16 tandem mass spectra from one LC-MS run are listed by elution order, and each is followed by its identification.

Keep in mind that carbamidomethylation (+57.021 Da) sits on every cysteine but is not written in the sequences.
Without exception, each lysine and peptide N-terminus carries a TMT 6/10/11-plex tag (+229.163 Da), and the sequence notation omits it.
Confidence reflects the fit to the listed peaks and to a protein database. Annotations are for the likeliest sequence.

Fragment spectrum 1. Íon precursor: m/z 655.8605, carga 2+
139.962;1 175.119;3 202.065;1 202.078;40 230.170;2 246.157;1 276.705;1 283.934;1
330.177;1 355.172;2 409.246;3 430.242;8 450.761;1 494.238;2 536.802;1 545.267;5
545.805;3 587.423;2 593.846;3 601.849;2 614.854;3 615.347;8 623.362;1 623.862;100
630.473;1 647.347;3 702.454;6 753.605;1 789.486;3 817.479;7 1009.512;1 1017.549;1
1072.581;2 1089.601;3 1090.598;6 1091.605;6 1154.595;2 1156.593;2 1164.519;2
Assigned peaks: 623.86 (precursor-CH4SO(2+)), 430.24 (y4-CH4SO), 817.48 (b3), 702.45 (b2), 545.27 (y5-CH4SO), 789.49 (a3), 647.35 (precursor-NH3(2+)), 175.12 (y1), 230.17 (tag ion), 494.24 (y4), 587.42 (b1), 246.16 (y2), 330.18 (y3-NH3)
Assignment: KDDM[Oxidation]TAR - strong
PTMs: oxidation on M4
Formula: C48[13C]8H97N13[15N]2O18S
Precursor mass error: -0.1 ppm

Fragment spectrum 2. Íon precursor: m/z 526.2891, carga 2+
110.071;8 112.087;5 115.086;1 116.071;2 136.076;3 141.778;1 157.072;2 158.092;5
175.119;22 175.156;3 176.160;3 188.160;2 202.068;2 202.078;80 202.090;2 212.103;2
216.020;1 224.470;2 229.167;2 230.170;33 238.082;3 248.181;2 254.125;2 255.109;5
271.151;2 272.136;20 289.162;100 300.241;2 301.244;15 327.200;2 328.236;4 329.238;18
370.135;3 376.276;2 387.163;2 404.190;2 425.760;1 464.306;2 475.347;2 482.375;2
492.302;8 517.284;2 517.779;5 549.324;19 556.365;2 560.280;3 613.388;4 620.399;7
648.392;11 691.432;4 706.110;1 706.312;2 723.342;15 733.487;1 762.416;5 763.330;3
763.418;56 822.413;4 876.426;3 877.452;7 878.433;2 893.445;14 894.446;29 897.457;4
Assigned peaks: 289.16 (y2), 763.42 (b5), 230.17 (tag ion), 175.12 (y1), 272.14 (y2-NH3), 549.32 (b3), 329.24 (b1), 301.24 (a1), 723.34 (y6), 648.39 (b4), 492.30 (b2), 620.40 (a4), 158.09 (y1-NH3), 517.78 (precursor-NH3(2+)), 112.09 (immonium R-NH3), 136.08 (immonium Y), 560.28 (y5), 517.28 (precursor-H2O(2+)), 387.16 (y3-NH3), 271.15 (y2-H2O), 404.19 (y3), 706.31 (y6-NH3), 464.31 (a2)
Assignment: VYGVDNR - very strong
PTMs: only the fixed ones
Formula: C43[13C]4H75N12[15N]O14
Precursor mass error: -2.3 ppm
Source protein: DUF4403 family protein (EG352_11455, A0A5R9PKK1)

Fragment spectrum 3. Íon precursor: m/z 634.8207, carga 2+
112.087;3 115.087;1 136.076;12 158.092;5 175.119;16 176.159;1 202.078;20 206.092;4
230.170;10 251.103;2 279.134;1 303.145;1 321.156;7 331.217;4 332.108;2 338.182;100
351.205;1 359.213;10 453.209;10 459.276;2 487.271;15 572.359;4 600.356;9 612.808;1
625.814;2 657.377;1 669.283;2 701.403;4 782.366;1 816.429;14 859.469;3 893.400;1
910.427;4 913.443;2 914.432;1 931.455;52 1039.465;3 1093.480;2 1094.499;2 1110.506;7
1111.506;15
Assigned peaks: 338.18 (y2), 931.46 (b6), 175.12 (y1), 487.27 (b2), 816.43 (b5), 136.08 (immonium Y), 230.17 (tag ion), 453.21 (y3), 359.21 (b1), 600.36 (b3), 321.16 (y2-NH3), 158.09 (y1-NH3), 701.40 (b4), 572.36 (a3), 910.43 (y7), 331.22 (a1), 112.09 (immonium R-NH3), 459.28 (a2), 332.11 (int(TDD)), 669.28 (y5), 625.81 (precursor-H2O(2+)), 913.44 (b6-H2O), 893.40 (y7-NH3), 782.37 (y6), 914.43 (b6-NH3)
Assignment: EQITDDYR - very strong
PTMs: only the fixed ones
Formula: C51[13C]4H86N13[15N]O20
Precursor mass error: +1.7 ppm

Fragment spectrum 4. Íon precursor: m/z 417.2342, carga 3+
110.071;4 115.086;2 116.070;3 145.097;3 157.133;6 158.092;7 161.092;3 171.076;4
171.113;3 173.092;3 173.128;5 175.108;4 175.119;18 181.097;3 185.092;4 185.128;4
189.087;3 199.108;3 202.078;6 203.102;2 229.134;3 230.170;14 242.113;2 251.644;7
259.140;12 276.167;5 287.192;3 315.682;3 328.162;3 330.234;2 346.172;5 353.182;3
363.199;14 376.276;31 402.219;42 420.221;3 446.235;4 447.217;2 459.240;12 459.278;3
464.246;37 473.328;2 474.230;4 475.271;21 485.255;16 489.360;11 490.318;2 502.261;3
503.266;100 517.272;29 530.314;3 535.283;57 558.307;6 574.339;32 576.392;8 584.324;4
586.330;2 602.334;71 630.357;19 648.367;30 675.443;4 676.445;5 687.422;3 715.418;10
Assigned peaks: 503.27 (b3), 602.33 (b4), 535.28 (y5), 402.22 (b2), 464.25 (y4), 574.34 (a4), 648.37 (y6), 517.27 (y5-H2O), 475.27 (a3), 630.36 (y6-H2O), 175.12 (y1), 485.26 (b3-H2O), 363.20 (y3), 230.17 (tag ion), 259.14 (y2-NH3), 715.42 (b5), 158.09 (y1-NH3), 157.13 (int(LA-CO)), 346.17 (y3-NH3), 276.17 (y2), 171.08 (int(TS-H2O)), 446.24 (y4-H2O), 185.13 (int(LA)), 584.32 (b4-H2O), 189.09 (int(TS)), 173.09 (int(AT)), 315.68 (y6-H2O(2+)), 287.19 (b1), 145.10 (int(AT-CO)), 687.42 (a5), 161.09 (int(TS-CO)), 447.22 (y4-NH3)
Assignment: GDTVLATSTR - strong
PTMs: only the fixed ones
Formula: C49[13C]4H93N14[15N]O19
Precursor mass error: -5.5 ppm

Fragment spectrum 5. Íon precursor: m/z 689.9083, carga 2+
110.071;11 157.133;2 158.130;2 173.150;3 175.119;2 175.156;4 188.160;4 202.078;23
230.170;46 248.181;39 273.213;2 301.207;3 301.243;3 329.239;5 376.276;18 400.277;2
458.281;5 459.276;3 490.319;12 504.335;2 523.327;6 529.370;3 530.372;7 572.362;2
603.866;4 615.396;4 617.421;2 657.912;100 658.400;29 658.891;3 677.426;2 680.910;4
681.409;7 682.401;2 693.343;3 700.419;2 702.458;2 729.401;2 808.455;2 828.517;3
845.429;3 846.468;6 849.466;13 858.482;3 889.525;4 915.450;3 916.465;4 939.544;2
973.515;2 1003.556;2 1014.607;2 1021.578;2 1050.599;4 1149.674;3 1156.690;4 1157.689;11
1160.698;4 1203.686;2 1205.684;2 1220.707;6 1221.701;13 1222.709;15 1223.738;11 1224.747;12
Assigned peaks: 657.91 (precursor-CH4SO(2+)), 230.17 (tag ion), 376.28 (y1), 681.41 (precursor-H2O(2+) M+1), 680.91 (precursor-H2O(2+)), 301.21 (b1), 459.28 (b3), 939.54 (b8-CH4SO), 273.21 (a1), 700.42 (b5), 572.36 (b4)
Assignment: ASAIQGVM[Oxidation]K - strong
PTMs: oxidation on M8
Formula: C54[13C]8H109N13[15N]2O17S
Precursor mass error: -2.6 ppm
Source protein: UDP-glucose 6-dehydrogenase (EU348_16745, A0A411DQY8)

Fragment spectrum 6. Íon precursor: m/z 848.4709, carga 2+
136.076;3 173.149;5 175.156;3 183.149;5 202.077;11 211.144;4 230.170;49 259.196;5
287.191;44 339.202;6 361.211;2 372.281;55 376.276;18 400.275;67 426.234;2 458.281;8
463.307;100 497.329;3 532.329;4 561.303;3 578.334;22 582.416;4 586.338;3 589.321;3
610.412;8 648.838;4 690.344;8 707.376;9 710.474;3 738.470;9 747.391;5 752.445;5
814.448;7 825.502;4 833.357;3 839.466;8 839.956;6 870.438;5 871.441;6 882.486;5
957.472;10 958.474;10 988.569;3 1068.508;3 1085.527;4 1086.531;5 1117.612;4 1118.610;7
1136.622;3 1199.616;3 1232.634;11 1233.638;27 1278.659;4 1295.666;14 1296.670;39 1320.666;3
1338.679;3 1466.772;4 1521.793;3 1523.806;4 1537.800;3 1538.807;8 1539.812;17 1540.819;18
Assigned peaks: 230.17 (tag ion), 376.28 (y1), 458.28 (b2), 839.47 (precursor-H2O(2+)), 814.45 (b5), 839.96 (precursor-NH3(2+)), 882.49 (y5), 586.34 (b3), 1320.67 (b9), 136.08 (immonium Y)
Assignment: LDQLDQSYQK - strong
PTMs: only the fixed ones
Formula: C69[13C]8H124N16[15N]2O24
Precursor mass error: +1.6 ppm

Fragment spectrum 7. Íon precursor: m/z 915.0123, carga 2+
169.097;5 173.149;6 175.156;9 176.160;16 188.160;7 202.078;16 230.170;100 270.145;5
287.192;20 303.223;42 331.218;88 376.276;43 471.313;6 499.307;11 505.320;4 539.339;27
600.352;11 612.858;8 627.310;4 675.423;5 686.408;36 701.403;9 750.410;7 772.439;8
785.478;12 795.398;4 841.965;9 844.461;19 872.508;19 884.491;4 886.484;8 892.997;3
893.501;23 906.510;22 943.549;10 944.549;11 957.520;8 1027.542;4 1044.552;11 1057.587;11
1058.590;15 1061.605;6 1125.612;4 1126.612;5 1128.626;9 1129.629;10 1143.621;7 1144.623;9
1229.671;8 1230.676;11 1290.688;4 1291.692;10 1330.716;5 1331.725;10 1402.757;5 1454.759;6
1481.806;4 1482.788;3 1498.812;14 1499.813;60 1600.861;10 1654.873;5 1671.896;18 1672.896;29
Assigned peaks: 230.17 (tag ion), 331.22 (b1), 376.28 (y1), 303.22 (a1), 686.41 (y3), 539.34 (y2), 872.51 (y5), 1498.81 (y12), 785.48 (y4), 944.55 (y6 M+1), 1044.55 (b9), 1057.59 (y7), 1230.68 (y9 M+1), 499.31 (b3), 600.35 (b4), 1129.63 (y8 M+1), 943.55 (y6), 1128.63 (y8), 701.40 (b5), 1144.62 (b10 M+1), 886.48 (b7), 957.52 (b8), 1229.67 (y9), 772.44 (b6), 1143.62 (b10), 471.31 (a3), 1126.61 (b10-H2O M+1), 169.10 (int(PA)), 270.15 (int(PAT)), 1330.72 (y10), 1290.69 (b11), 1125.61 (b10-H2O)
Assignment: TPATTANASVFYK - very strong
PTMs: only the fixed ones
Formula: C78[13C]8H135N17[15N]2O24
Precursor mass error: -2.0 ppm

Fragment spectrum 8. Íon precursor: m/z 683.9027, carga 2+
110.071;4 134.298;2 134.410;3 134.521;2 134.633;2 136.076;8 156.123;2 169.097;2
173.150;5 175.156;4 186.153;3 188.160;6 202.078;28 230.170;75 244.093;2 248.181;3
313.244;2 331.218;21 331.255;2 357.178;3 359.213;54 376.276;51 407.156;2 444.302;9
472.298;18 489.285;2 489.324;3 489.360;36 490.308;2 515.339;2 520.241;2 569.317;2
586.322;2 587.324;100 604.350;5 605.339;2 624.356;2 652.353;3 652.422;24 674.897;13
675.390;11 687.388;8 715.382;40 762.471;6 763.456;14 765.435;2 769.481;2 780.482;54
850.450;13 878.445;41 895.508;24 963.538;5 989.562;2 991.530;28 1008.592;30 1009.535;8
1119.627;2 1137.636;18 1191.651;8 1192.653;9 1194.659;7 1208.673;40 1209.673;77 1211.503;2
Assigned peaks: 587.32 (b3), 230.17 (tag ion), 780.48 (y4), 359.21 (b1), 376.28 (y1), 878.45 (b5), 715.38 (b4), 489.36 (y2), 1008.59 (y6), 991.53 (b6), 652.42 (y3), 895.51 (y5), 331.22 (a1), 472.30 (b2), 763.46 (y4-NH3), 850.45 (a5), 674.90 (precursor-H2O(2+)), 675.39 (precursor-NH3(2+)), 444.30 (a2), 687.39 (a4), 136.08 (immonium Y), 762.47 (y4-H2O), 963.54 (a6), 357.18 (int(LDQ)), 407.16 (int(DQY)), 569.32 (b3-H2O), 244.09 (int(DQ)), 520.24 (int(LDQY))
Assignment: ELDQYLK - very strong
PTMs: only the fixed ones
Formula: C57[13C]8H105N11[15N]2O18
Precursor mass error: -0.1 ppm
Source protein: 1,4-dihydroxy-2-naphthoate octaprenyltransferase (menA, A0AAD1DV98)

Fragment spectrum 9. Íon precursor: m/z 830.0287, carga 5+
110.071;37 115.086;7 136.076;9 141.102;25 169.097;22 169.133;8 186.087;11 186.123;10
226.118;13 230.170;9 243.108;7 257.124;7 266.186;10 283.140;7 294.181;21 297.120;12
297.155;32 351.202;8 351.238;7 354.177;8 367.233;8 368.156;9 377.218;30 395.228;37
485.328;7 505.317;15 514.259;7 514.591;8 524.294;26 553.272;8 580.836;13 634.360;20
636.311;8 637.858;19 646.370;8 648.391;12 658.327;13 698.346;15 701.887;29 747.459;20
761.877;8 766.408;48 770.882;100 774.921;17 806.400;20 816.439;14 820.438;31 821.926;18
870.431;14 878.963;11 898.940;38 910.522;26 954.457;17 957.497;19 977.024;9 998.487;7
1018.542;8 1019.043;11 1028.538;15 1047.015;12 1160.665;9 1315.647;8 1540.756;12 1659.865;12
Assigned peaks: 770.88 (y11(2+)), 766.41 (b11(2+)), 898.94 (y15(2+)), 110.07 (immonium H), 395.23 (int(PPVT)), 297.16 (int(PAQ)), 820.44 (y4), 701.89 (b10(2+)), 910.52 (b6), 524.29 (b7(2+)), 141.10 (int(PA-CO)), 169.10 (int(PA)), 294.18 (int(PPV)), 634.36 (y3), 806.40 (y12(2+)), 747.46 (b5), 637.86 (b9(2+)), 957.50 (y5), 821.93 (b12-NH3(2+)), 954.46 (y16-NH3(2+)), 1028.54 (y6), 505.32 (y2), 698.35 (y18(3+)), 870.43 (y14(2+)), 658.33 (y9(2+)), 580.84 (b8(2+)), 226.12 (int(QP)), 1540.76 (y11), 1047.02 (y18(2+)), 1659.87 (b12), 648.39 (b4), 878.96 (b13(2+)), 1019.04 (b16-NH3(2+)), 186.09 (int(QG)), 136.08 (immonium Y), 230.17 (tag ion), 1160.67 (b8), 977.02 (b15(2+)), 761.88 (y11-H2O(2+)), 354.18 (int(PAQG)), 1315.65 (y9), 1018.54 (b16-H2O(2+)), 514.59 (y11(3+) M+1), 485.33 (b3), 514.26 (y11(3+)), 243.11 (int(NQ)), 257.12 (int(AQG)), 283.14 (int(PQG)), 998.49 (y17(2+))
Assignment: IAAYVYHINQEQPPVTPAQGGAAPQGTEAHWEKE - very strong
PTMs: only the fixed ones
Formula: C181[13C]8H283N47[15N]2O56
Precursor mass error: +1.4 ppm
Source protein: C-type cytochrome (EU348_13255, A0A411DP69)

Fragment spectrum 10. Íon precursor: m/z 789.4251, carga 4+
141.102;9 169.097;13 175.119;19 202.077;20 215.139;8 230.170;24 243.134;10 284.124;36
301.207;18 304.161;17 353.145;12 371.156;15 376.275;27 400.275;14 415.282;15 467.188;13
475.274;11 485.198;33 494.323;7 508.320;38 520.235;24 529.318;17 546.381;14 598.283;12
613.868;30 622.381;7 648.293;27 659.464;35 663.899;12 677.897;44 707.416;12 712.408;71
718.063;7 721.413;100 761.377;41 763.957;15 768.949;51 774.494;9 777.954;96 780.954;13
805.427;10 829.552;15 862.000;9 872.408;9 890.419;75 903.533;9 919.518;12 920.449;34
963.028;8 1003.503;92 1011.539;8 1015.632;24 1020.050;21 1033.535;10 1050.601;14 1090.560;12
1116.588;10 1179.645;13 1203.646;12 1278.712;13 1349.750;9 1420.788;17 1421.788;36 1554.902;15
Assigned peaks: 721.41 (b8(2+)), 777.95 (b9(2+)), 1003.50 (y8), 890.42 (y7), 712.41 (b8-H2O(2+)), 768.95 (b9-H2O(2+)), 677.90 (b7(2+)), 761.38 (y6), 508.32 (b4(2+)), 284.12 (int(PAD)), 485.20 (int(PADSN)), 613.87 (b6(2+)), 648.29 (y5), 520.24 (y4), 1015.63 (b4), 230.17 (tag ion), 1020.05 (b14(2+)), 175.12 (y1), 304.16 (y2), 415.28 (b3(2+)), 371.16 (int(PADS)), 1554.90 (b9), 829.55 (b3), 169.10 (int(PA)), 598.28 (int(PADSNI)), 919.52 (b12(2+)), 1116.59 (y9), 243.13 (int(LE)), 141.10 (int(PA-CO)), 862.00 (b11(2+)), 872.41 (y7-H2O), 215.14 (int(LE-CO)), 1011.54 (b14-NH3(2+)), 963.03 (b13(2+))
Assignment: KLEWPNQSLPADSNIIELQSEER - very strong
PTMs: only the fixed ones
Formula: C133[13C]8H226N34[15N]2O45
Precursor mass error: +0.0 ppm
Source protein: Catalase (EG352_02945, A0AAD0YTC7)

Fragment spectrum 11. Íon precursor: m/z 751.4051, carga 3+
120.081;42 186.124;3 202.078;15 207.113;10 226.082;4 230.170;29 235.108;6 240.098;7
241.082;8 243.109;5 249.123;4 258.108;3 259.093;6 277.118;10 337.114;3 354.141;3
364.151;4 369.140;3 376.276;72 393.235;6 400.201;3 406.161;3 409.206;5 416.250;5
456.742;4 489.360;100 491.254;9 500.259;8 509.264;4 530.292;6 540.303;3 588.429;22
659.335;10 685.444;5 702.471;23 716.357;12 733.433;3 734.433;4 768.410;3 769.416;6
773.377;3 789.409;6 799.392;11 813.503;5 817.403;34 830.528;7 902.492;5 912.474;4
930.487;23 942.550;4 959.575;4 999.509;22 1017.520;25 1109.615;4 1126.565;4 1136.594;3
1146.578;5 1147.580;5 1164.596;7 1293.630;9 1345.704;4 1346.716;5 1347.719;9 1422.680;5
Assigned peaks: 489.36 (y2), 376.28 (y1), 120.08 (immonium F), 817.40 (b5), 230.17 (tag ion), 1017.52 (b7), 702.47 (y4), 930.49 (b6), 999.51 (b7-H2O), 588.43 (y3), 716.36 (b4), 799.39 (b5-H2O), 207.11 (int(SF-CO)), 659.34 (b3), 277.12 (int(FE)), 1293.63 (b9), 241.08 (int(EE-H2O)), 240.10 (int(EQ-H2O)), 1164.60 (b8), 830.53 (y5), 530.29 (b2), 235.11 (int(SF)), 789.41 (a5), 259.09 (int(EE)), 902.49 (a6), 813.50 (y5-NH3), 243.11 (int(QN)), 416.25 (b1), 1147.58 (b8-H2O M+1), 1422.68 (b10), 1146.58 (b8-H2O), 685.44 (y4-NH3), 249.12 (int(FE-CO)), 912.47 (b6-H2O), 364.15 (int(SFE)), 959.58 (y6), 942.55 (y6-NH3), 406.16 (int(FEE)), 1136.59 (a8), 258.11 (int(EQ))
Assignment: WNEGTLSFEEQNVIK - very strong
PTMs: only the fixed ones
Formula: C96[13C]8H160N22[15N]2O31
Precursor mass error: +2.0 ppm

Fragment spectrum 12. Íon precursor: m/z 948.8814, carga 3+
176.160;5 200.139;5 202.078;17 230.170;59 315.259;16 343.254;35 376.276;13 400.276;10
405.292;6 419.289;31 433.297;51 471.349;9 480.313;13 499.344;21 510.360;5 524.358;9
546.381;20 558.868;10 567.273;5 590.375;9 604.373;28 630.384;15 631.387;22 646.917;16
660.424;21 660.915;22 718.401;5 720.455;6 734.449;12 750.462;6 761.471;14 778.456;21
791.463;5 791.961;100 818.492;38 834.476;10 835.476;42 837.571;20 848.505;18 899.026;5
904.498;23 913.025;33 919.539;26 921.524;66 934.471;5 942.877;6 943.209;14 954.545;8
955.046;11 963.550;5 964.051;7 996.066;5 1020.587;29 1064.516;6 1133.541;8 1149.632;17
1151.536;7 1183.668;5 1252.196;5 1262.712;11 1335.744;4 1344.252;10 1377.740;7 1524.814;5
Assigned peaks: 791.96 (b9(2+)), 230.17 (tag ion), 433.30 (y2), 818.49 (y6), 343.25 (b1), 913.03 (b11(2+)), 419.29 (b3(2+)), 1020.59 (y8), 604.37 (b6(2+)), 919.54 (y7), 660.92 (b7(2+)), 660.42 (y4), 837.57 (b3), 546.38 (y3), 848.51 (b10(2+)), 1149.63 (y9), 315.26 (a1), 943.21 (precursor-NH3(3+)), 761.47 (y5), 376.28 (y1), 480.31 (b2), 734.45 (b8(2+)), 1262.71 (y10), 955.05 (b12-H2O(2+) M+1), 524.36 (b5(2+)), 954.55 (b12-H2O(2+)), 1377.74 (y11), 964.05 (b12(2+) M+1), 942.88 (precursor-H2O(3+)), 1524.81 (y12), 963.55 (b12(2+))
Assignment: LHKPLCIFDLETTGTNIGK - very strong
PTMs: only the fixed ones
Formula: C120[13C]12H217N28[15N]3O35S
Precursor mass error: +1.3 ppm

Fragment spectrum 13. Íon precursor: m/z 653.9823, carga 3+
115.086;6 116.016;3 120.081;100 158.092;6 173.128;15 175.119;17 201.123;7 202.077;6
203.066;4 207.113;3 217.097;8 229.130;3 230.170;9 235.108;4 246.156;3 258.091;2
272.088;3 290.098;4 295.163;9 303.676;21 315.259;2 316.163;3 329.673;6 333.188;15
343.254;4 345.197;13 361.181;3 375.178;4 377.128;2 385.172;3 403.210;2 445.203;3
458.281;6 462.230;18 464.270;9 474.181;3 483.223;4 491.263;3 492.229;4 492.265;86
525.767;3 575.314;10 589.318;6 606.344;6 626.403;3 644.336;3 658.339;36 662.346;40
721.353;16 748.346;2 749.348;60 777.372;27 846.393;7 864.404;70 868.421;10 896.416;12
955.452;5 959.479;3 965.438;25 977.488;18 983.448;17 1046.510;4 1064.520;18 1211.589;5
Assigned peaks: 120.08 (immonium F), 492.27 (b2), 864.40 (y8), 749.35 (b4), 662.35 (y6), 777.37 (y7), 965.44 (b6-H2O), 977.49 (y9), 462.23 (y4), 1064.52 (y10), 983.45 (b6), 175.12 (y1), 721.35 (a4), 333.19 (y3), 173.13 (int(SL-CO)), 345.20 (b1), 896.42 (b5), 575.31 (y5), 868.42 (a5), 230.17 (tag ion), 464.27 (a2), 217.10 (int(FS-H2O)), 201.12 (int(SL)), 846.39 (y8-H2O), 589.32 (b3), 158.09 (y1-NH3), 1211.59 (y11), 955.45 (a6), 235.11 (int(FS)), 1046.51 (y10-H2O), 203.07 (int(SD)), 290.10 (int(SDS)), 246.16 (y2), 445.20 (y4-NH3), 316.16 (y3-NH3), 959.48 (y9-H2O), 207.11 (int(FS-CO)), 272.09 (int(SDS-H2O)), 644.34 (y6-H2O), 229.13 (y2-NH3), 258.09 (int(PC))
Assignment: DFPCFSLSDSIESAR - very strong
PTMs: only the fixed ones
Formula: C82[13C]4H131N20[15N]O29S
Precursor mass error: +0.2 ppm

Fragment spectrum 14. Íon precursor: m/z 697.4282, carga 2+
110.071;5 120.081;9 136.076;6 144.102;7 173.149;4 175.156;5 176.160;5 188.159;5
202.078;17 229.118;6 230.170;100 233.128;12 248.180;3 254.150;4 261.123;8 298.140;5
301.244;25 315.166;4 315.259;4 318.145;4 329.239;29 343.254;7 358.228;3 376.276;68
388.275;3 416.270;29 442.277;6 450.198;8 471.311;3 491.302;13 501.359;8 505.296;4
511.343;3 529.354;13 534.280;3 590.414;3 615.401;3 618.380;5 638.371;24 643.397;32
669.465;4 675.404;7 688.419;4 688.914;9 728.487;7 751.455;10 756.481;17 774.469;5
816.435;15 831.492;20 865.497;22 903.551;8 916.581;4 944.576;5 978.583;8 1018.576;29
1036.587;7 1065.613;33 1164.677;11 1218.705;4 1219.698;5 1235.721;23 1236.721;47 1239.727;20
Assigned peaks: 230.17 (tag ion), 376.28 (y1), 1065.61 (y7), 643.40 (b4), 416.27 (b2), 329.24 (b1), 1018.58 (b7), 301.24 (a1), 638.37 (y3), 865.50 (y5), 756.48 (b5), 491.30 (y2), 529.35 (b3), 751.46 (y4), 120.08 (immonium F), 688.91 (precursor-NH3(2+)), 978.58 (y6), 903.55 (b6), 501.36 (a3), 728.49 (a5), 315.17 (int(SIN)), 688.42 (precursor-H2O(2+)), 511.34 (b3-H2O), 388.28 (a2), 615.40 (a4)
Assignment: VSINIFDK - very strong
PTMs: only the fixed ones
Formula: C59[13C]8H110N12[15N]2O17
Precursor mass error: +2.6 ppm

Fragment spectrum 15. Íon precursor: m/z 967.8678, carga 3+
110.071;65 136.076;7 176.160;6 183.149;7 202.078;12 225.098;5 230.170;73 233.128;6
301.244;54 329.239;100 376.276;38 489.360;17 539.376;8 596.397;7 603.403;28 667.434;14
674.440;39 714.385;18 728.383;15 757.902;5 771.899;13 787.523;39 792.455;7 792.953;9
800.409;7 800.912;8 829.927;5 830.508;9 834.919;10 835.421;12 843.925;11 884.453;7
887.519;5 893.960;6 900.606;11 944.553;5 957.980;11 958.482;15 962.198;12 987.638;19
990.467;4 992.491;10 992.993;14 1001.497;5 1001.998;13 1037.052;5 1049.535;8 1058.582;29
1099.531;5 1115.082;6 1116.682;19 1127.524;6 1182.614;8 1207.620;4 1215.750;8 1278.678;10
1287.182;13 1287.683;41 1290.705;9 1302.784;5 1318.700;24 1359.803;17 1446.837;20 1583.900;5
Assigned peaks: 329.24 (b1), 230.17 (tag ion), 110.07 (immonium H), 301.24 (a1), 787.52 (y5), 674.44 (y4), 376.28 (y1), 1058.58 (b10), 603.40 (y3), 1318.70 (b12), 1446.84 (y12), 987.64 (y7), 1116.68 (y8), 489.36 (y2), 1359.80 (y11), 728.38 (b13(2+)), 958.48 (b18(2+) M+1), 667.43 (b5), 992.99 (b19-H2O(2+) M+1), 771.90 (b14(2+)), 1002.00 (b19(2+) M+1), 1287.18 (y24(2+)), 962.20 (precursor-NH3(3+)), 835.42 (b16-H2O(2+) M+1), 900.61 (y6), 843.93 (b16(2+)), 957.98 (b18(2+)), 834.92 (b16-H2O(2+)), 1278.68 (y24-NH3(2+)), 992.49 (b19-H2O(2+)), 1290.71 (a12), 792.95 (y13(2+) M+1), 539.38 (b3), 1215.75 (y9), 800.91 (b15(2+) M+1), 792.46 (y13(2+)), 136.08 (immonium Y), 596.40 (b4), 884.45 (b17-H2O(2+)), 800.41 (b15(2+)), 887.52 (b7), 1302.78 (y10), 1001.50 (b19(2+)), 225.10 (int(HS)), 1583.90 (y13)
Assignment: VPIGAYGGGGPYHSGSVESILANIK - very strong
PTMs: only the fixed ones
Formula: C126[13C]8H211N31[15N]2O38
Precursor mass error: +0.5 ppm

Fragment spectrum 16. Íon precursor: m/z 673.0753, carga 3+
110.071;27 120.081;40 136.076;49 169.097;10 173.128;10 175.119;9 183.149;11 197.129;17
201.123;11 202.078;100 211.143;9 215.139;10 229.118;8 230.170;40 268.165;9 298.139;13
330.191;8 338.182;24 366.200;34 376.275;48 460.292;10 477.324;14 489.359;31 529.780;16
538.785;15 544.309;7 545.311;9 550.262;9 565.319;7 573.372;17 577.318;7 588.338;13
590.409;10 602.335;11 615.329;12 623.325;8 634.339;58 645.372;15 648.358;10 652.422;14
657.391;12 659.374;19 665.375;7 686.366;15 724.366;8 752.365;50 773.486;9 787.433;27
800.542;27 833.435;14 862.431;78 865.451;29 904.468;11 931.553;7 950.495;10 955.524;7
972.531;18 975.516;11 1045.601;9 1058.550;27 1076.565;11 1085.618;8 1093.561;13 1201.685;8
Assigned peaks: 376.28 (y1), 230.17 (tag ion), 120.08 (immonium F), 800.54 (y5), 686.37 (b5), 833.44 (b6), 477.32 (y2), 615.33 (b4), 904.47 (b7), 460.29 (y2-NH3), 590.41 (y3)
Assignment: AQGEAFALTVPLITK - very strong
PTMs: only the fixed ones
Formula: C88[13C]8H159N19[15N]2O25
Precursor mass error: +0.8 ppm

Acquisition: The origin of the sample is Chryseobacterium sp. P567. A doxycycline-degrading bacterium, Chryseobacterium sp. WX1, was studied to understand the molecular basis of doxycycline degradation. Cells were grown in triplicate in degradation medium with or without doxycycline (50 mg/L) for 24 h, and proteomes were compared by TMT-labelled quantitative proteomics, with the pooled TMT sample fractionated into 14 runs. Sample details: strain: WX1; material: cells; time: 24 h; medium: doxycycline degradation medium. The proteins had been digested by trypsin. Acquisition details: instrument Orbitrap Exploris 480, fragmentation HCD.